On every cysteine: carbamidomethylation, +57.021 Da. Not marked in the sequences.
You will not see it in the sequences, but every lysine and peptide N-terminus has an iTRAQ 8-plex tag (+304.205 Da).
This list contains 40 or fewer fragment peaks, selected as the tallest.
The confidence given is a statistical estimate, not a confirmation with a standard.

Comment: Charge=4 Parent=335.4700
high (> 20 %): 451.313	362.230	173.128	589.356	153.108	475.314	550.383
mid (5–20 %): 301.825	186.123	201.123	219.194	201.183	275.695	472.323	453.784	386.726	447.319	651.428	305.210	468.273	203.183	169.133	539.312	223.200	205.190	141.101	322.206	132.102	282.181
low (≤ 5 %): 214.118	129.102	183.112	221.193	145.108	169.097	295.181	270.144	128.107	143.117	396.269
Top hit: GLNVTVK (confident)
Modified residues: only the fixed ones
Precursor neutral mass: 1337.851 Da
Peaks accounted for:
451.313: y1
550.383: y2
275.695: y2(2+)
651.428: y3
362.230: b1
475.314: b2
589.356: b3
447.319: a2
173.128: internal VT-28
183.112: internal VT-18
186.123: internal NV-28
201.123: internal VT
214.118: internal NV
305.210: whole tag

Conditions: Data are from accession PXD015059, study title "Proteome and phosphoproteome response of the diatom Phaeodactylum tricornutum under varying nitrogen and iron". Sample: Phaeodactylum tricornutum. Sample conditions: material: cells; fraction: fraction 2. The measurements were made on LTQ Orbitrap Velos.